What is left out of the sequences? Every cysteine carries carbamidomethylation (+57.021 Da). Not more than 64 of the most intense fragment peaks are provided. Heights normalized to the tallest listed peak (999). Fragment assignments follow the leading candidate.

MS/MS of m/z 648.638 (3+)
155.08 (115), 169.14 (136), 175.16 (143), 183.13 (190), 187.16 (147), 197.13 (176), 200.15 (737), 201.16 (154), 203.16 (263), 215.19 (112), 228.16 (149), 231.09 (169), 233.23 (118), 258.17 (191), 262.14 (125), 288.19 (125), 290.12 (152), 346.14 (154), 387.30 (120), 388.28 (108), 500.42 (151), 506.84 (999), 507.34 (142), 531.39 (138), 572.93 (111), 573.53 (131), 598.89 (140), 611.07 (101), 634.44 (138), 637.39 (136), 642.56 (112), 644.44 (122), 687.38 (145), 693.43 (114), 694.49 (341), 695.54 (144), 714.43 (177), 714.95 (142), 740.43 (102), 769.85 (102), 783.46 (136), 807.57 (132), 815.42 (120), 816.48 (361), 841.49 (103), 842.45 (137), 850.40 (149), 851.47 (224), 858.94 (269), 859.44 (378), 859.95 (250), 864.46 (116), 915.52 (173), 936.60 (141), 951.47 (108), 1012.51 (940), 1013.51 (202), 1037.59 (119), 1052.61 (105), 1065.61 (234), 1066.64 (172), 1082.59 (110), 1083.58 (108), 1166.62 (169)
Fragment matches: 175.16 y1; 288.19 y2; 387.30 y3; 500.42 y4; 637.39 y5; 694.49 y6; 807.57 y7; 936.60 y8; 1166.62 y10; 634.44 y11 2+; 858.94 y14 2+; 915.52 y15 2+; 228.16 b2; 200.15 a2; 695.54 y6 isotope
Candidates, best first:
#1 NLCECTDDELGHLVIR (secure)
Formula: C79H130N24O29S2
Calculated mass: 1942.8877 Da
Intensity explained: 25%
Bond coverage: 12 of 15
Source protein: Uncharacterized protein (Nmar_1164, A9A5Q5)
Protein positions: 133-148
Species: Nitrosopumilus maritimus
Observed mass: 1942.892 Da
Order not shown by the fragments: C3-C5

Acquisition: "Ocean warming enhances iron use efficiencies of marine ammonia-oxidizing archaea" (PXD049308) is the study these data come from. The sample is from Nitrosopumilus maritimus SCM1. The sample: strain: SCM1; material: whole cells; medium: trace metal clean medium with 1 mM ammonia. Proteins were cut into peptides with trypsin. Analysis was carried out on Orbitrap Fusion. Fragment tolerance: 0.5 m/z.